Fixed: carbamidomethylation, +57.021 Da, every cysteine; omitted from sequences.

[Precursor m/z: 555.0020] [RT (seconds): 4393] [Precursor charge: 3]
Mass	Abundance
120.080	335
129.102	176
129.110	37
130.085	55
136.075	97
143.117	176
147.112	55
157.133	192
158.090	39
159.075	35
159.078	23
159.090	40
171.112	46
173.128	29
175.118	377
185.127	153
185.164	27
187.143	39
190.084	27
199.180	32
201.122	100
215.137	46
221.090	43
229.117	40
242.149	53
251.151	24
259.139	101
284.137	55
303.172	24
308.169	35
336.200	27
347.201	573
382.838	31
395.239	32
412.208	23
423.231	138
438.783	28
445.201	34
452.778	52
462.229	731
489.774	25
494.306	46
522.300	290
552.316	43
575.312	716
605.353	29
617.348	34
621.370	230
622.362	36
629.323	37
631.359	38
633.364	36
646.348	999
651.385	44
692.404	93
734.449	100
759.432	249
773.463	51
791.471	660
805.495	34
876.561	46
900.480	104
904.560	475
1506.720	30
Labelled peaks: 175.118 y1 +R, 347.201 y3 +AT, 462.229 y4 +D, 575.312 y5 +L, 646.348 y6 +A, 759.432 y7 +L, 215.137 b2 +TL, 423.231 b4 +AH, 522.300 b5 +V, 621.370 b6 +V, 734.449 b7 +L, 791.471 b8 +G, 904.560 b9 +L, 452.778 b9++, 158.090 y1-NH3, 259.139 y2-NH3, 445.201 y4-NH3, 629.323 y6-NH3, 773.463 b8-H2O, 187.143 a2, 395.239 a4, 494.306 a5, 876.561 a9, 143.117 int LG-CO, 157.133 int LA-CO, 171.112 int LG, 185.127 int LA, 201.122 int LD-CO, 229.117 int LD, 308.169 int AHV, 336.200 int HVV
Top hit: TLAHVVLGLLALDATR
Certainty: confident
Runners-up: none in contention
Molecular formula: C75H131N21O21
Error: +0.8 ppm
Matched intensity: 79%
Bond coverage: 12 of 15
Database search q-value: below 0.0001
Protein match: Cytochrome P450 (PHATRDRAFT_51757, B7FW67)
Residues: 49-64
Organism: Phaeodactylum tricornutum
Precursor neutral mass: 1661.984 Da
Order taken from the database: T1-L2, A3-H4, A14-T15

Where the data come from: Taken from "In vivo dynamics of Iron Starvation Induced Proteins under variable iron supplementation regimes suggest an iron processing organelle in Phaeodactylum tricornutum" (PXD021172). Species of origin: Phaeodactylum tricornutum. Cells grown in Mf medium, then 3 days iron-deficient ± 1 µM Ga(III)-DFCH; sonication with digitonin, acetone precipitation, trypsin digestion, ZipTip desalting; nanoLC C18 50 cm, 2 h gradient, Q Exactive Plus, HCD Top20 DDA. Peptides were generated by digestion with trypsin. Note that the instrument was Q Exactive Plus.